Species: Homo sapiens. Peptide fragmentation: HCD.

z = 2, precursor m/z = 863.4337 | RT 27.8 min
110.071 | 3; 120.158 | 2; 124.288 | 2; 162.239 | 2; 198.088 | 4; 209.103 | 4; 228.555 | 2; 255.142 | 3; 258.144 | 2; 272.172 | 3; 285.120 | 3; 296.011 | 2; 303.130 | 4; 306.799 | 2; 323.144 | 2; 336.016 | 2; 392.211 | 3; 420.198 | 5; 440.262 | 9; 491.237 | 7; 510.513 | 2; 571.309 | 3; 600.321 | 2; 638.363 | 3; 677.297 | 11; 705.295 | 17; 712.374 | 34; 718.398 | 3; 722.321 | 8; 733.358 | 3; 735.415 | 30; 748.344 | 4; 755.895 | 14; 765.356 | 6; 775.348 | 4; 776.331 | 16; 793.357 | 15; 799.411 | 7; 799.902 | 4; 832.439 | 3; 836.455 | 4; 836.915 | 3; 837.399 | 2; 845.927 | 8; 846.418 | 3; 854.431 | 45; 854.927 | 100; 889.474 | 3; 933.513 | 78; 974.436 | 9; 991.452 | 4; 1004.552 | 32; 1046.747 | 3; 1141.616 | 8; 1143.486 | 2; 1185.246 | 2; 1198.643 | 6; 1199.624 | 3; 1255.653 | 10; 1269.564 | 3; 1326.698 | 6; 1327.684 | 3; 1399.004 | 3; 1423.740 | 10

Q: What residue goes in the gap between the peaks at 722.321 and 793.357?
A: The residue mass of alanine (A) is 71.037, which matches the gap of 71.036.

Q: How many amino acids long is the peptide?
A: Its length is 18 residues.

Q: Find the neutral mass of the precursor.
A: M = (m/z − 1.00728) × 2 = 1724.853 Da.

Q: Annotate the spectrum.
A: y2 +PR at 272.172; y4 +PA at 440.262; y6 +PT at 638.363; y7 +P at 735.415; y8 +T at 836.455; y9 +P at 933.513; y10 +A at 1004.552; y11 +H at 1141.616; y11++ at 571.309; y12 +G at 1198.643; y13 +G at 1255.653; y14 +A at 1326.698; y15 +P at 1423.740; y15++ at 712.374; y16++ +S at 755.895; y17++ +S at 799.411; b3 +QSS at 303.130; b8 at 722.321; b9 +A at 793.357; b11 +PT at 991.452; y2-NH3 at 255.142; b2-H2O at 198.088; b3-H2O at 285.120; b8-NH3 at 705.295; b9-H2O at 775.348; b9-NH3 at 776.331; b11-NH3 at 974.436; parent-H2O++ at 854.431; parent-NH3++ at 854.927; int(HA) at 209.103; int(AGGH) at 323.144; int(PAGGH) at 420.198; int(PAGGHA) at 491.237; H immonium at 110.071

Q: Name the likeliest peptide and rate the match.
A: QSSPAGGHAPTPPTPAPR (prob. 0.99)

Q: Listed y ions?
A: y2, y4, y6, y7, y8, y9, y10, y11, y12, y13, y14, y15, y16 and y17.

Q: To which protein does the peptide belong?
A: Programmed cell death 6-interacting protein (PDCD6IP, Q8WUM4), residues 728 to 745.

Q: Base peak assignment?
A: Assignment for m/z 854.927: parent-NH3++, i.e. the whole peptide after loss of ammonia.